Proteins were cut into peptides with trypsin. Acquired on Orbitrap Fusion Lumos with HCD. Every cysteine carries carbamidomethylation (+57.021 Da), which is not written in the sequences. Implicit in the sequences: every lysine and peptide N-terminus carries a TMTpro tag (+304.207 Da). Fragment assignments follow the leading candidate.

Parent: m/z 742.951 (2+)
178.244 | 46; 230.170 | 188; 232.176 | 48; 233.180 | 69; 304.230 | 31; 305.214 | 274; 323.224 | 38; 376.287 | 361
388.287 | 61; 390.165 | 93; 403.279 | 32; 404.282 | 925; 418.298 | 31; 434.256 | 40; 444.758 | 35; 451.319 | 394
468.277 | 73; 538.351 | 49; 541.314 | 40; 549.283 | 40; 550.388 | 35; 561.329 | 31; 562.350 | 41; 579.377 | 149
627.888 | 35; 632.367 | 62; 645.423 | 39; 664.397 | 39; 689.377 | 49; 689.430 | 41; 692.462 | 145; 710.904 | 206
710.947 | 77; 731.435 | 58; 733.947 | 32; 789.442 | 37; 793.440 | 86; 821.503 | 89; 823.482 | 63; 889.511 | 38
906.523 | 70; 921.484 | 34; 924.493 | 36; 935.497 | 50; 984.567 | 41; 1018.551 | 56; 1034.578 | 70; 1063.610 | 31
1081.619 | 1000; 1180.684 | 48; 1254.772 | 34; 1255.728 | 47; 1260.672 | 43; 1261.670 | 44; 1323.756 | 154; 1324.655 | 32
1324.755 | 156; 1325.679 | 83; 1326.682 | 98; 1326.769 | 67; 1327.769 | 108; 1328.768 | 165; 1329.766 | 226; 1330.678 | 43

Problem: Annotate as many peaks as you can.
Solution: 451.319 (y(1) +K), 579.377 (y(2) +Q), 692.462 (y(3) +I), 821.503 (y(4) +E), 984.567 (y(5) +Y), 1081.619 (y(6) +P), 541.314 (y(6)^2+), 404.282 (b(1) +V), 664.397 (b(3) +PY), 793.440 (b(4) +E), 906.523 (b(5) +I), 1034.578 (b(6) +Q), 562.350 (y(2)-NH3), 1063.610 (y(6)-H2O), 376.287 (a(1)), 733.947 (precursor-H2O^2+), 390.165 (internal PYE), 305.214 (intact tag)

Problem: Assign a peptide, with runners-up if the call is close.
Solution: VPYEIQK - 0.99

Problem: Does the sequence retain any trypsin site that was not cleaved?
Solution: No, none.

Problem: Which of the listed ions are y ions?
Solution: y1, y2, y3, y4, y5 and y6.

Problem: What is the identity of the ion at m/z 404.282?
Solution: The ion b(1) accounts for m/z 404.282: the first residue (V), charge 1+.

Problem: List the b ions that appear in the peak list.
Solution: b1, b3, b4, b5 and b6.